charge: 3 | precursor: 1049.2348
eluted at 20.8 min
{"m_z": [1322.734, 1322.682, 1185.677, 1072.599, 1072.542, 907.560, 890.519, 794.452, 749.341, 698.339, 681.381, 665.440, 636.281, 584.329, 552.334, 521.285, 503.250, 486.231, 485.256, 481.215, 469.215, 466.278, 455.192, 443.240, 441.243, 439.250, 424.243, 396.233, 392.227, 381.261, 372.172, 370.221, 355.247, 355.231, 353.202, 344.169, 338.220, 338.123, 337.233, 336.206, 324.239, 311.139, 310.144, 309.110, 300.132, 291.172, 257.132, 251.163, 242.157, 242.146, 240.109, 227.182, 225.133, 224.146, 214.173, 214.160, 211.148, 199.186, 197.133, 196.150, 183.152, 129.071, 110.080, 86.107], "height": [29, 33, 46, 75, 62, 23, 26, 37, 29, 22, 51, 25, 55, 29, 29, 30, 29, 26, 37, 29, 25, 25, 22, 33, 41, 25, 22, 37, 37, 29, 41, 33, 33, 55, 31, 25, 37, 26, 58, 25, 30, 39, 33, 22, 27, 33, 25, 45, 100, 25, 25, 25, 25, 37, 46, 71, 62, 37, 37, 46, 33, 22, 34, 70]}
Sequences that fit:
1. QILIQQALGSNNPIVYAHLPIILDETSGK (90%)
Chemical formula: C142H233N37O43
Calculated monoisotopic mass: 3144.7183 Da
Precursor mass error: -11.4 ppm
Bond coverage: 7 of 28
Protein: Glutamate--tRNA ligase (gltX, A0AB37V0A2)
Location: 203-231
Neutral mass: 3144.683 Da
Order not fixed by the main ion series: Q1-I2, I4-A17, P20-L23, D24-T26, S27-K29
Labelled peaks: 291.172 (y_3), 636.281 (y_6), 1072.599 (y_10), 1185.677 (y_11), 1322.734 (y_12), 242.146 (b_2), 355.231 (b_3), 503.250 (y_5-H2O), 584.329 (y_11-H2O++)

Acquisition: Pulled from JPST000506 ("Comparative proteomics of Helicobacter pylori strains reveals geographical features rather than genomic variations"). The protease used was trypsin.